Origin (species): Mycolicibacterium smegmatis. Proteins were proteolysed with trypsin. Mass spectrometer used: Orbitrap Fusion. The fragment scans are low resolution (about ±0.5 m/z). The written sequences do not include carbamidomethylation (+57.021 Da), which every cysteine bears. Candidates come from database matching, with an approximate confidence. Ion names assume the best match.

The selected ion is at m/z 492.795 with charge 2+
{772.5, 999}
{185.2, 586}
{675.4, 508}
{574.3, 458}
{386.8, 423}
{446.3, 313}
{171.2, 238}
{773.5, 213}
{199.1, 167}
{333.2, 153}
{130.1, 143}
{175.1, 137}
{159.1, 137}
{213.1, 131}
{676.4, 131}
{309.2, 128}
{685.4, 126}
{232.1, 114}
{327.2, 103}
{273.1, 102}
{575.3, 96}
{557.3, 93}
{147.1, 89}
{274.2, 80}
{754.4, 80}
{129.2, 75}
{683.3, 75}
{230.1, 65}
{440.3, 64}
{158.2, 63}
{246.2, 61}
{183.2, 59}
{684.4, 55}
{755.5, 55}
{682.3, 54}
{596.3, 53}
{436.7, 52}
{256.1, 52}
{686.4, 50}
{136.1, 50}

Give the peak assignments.
y1 175.1, y2 232.1, y3 333.2, y4 446.3, y5 574.3, y6 675.4, y7 772.5, y7^2+ 386.8, b2 213.1, y1-17 158.2, y5-17 557.3, y7-18 754.4, a2 185.2, y5 isotope 575.3, y6 isotope 676.4, y7 isotope 773.5

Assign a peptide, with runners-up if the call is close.
VLPTQITGR
Certainty: confident, 99%
Runners-up: nothing close